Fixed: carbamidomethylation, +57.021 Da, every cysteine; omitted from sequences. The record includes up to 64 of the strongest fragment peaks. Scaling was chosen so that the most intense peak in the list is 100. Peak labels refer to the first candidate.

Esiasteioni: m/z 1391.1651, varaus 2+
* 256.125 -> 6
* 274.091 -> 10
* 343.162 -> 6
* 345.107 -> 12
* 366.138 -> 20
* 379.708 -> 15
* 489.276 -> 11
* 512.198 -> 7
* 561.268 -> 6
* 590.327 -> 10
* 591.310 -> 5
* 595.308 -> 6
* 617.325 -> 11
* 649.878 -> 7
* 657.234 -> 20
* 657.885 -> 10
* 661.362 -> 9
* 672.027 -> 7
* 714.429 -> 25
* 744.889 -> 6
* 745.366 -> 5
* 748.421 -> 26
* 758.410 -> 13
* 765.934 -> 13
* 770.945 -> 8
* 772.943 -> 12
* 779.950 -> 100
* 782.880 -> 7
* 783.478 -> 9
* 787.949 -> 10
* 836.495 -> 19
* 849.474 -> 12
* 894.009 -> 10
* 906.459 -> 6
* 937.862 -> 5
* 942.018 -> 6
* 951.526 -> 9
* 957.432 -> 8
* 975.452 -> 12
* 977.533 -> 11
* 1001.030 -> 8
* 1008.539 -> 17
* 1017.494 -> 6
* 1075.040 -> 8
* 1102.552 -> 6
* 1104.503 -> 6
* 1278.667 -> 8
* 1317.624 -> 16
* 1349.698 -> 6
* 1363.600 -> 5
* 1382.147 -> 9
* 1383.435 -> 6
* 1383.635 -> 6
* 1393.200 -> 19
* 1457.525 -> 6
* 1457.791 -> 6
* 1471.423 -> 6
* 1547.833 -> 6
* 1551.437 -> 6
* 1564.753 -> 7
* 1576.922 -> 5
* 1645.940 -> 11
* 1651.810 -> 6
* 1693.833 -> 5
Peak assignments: y6 (748.421), y7 +T (849.474), y8 +Q (977.533), y11 +DSV (1278.667), y12 +A (1349.698), b5 (561.268), b8 +DLW (975.452), b9 +E (1104.503), b11 +NV (1317.624)
Putative peptide: DGQIFDLWENVDADSVQTPLEVYK (confidence 0.90)
Precursor error: -0.9 ppm | Intensity explained: 15% | Observed mass: 2780.316 Da | Order taken from the database: D1-F5, D6-W8, N10-V11, D14-V16, P19-K24

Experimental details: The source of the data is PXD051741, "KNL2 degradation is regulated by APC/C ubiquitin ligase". The biological material was derived from Arabidopsis thaliana. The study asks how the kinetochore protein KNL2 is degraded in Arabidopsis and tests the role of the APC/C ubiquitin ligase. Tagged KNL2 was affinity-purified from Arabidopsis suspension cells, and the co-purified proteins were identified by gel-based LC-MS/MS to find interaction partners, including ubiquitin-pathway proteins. Recorded for this sample: extract: IgG bead affinity purification, in-gel tryptic digest. Digestion was done with trypsin. Which instrument? maXis.